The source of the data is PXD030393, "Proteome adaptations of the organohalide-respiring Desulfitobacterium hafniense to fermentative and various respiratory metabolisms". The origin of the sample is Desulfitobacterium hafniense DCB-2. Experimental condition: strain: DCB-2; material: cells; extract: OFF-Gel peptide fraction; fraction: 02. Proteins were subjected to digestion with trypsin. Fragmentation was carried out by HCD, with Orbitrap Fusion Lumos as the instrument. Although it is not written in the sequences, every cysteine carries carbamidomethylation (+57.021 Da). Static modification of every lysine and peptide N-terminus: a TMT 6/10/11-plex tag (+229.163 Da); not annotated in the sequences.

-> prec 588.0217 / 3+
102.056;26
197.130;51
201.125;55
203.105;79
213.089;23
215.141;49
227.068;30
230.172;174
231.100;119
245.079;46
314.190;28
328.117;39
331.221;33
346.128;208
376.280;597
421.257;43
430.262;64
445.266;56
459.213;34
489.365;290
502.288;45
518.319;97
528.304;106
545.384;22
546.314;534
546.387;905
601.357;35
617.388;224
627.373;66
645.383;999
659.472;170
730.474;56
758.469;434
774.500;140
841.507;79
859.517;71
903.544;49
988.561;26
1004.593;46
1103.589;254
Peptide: TGGTVITEDLGLK
Posterior probability: 0.99
Chemical formula: C72[13C]8H138N16[15N]2O25
Monoisotopic mass: 1761.0290 Da
Precursor error: +8.1 ppm
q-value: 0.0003
Source protein: Chaperonin GroEL (groEL, B8FNT7)
Protein's organism: Desulfitobacterium hafniense
Measured neutral mass: 1761.043 Da
Interpreted peaks:
m/z 376.280: y1
m/z 489.365: y2
m/z 546.387: y3
m/z 659.472: y4
m/z 774.500: y5
m/z 903.544: y6
m/z 1004.593: y7
m/z 331.221: b1
m/z 445.266: b3
m/z 546.314: b4
m/z 645.383: b5
m/z 758.469: b6
m/z 859.517: b7
m/z 988.561: b8
m/z 1103.589: b9
m/z 528.304: b4-18
m/z 627.373: b5-18
m/z 841.507: b7-18
m/z 518.319: a4
m/z 617.388: a5
m/z 730.474: a6
m/z 197.130: int IT-18
m/z 201.125: int TV
m/z 203.105: int TE-28
m/z 213.089: int TE-18
m/z 215.141: int IT
m/z 227.068: int ED-18
m/z 231.100: int TE
m/z 245.079: int ED
m/z 328.117: int TED-18
m/z 346.128: int TED
m/z 459.213: int ITED
m/z 102.056: E immonium
m/z 230.172: intact tag